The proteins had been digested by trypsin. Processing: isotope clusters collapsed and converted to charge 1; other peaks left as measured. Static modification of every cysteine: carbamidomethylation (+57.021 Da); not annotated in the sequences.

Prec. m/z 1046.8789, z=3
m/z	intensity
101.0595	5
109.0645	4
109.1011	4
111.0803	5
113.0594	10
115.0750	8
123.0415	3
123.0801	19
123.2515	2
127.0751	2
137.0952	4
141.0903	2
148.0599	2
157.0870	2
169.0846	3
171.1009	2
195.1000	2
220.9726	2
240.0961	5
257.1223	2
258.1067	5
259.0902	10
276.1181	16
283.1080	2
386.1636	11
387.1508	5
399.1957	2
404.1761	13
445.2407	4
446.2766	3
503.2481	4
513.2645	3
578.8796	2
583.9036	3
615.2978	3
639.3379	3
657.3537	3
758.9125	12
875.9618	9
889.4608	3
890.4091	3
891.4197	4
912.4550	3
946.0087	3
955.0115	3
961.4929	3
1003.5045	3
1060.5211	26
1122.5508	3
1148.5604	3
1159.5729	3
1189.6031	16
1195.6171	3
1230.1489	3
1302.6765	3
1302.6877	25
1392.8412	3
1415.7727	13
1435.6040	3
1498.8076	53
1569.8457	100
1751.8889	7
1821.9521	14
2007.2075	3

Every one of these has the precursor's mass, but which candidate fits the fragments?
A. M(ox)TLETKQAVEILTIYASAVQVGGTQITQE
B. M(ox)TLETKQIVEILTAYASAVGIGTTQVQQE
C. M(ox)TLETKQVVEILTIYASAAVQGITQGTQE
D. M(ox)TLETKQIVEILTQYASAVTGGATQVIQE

B; M(ox)TLETKQIVEILTAYASAVGIGTTQVQQE. b and y ions with a match: 7 for A, 16 for B, 3 for C and 8 for D.

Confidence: 99%
Fragment annotation:
ion	m/z
y1	148.0599
y2	276.1181
y3	404.1761
y4	503.2481
y8	890.4091
y9	1003.5045
y10	1060.5211
y11	1159.5729
b8	961.4929
b10	1189.6031
b11	1302.6877
b12	1415.7727
b13 2+	758.9125
b15 2+	875.9618
b16	1821.9521
b17 2+	955.0115
y2-H2O	258.1067
y2-NH3	259.0902
y3-H2O	386.1636
y3-NH3	387.1508
b13-H2O	1498.8076
b14-H2O	1569.8457
b17-H2O 2+	946.0087
b23-NH3 2+	1195.6171
internal QQ	257.1223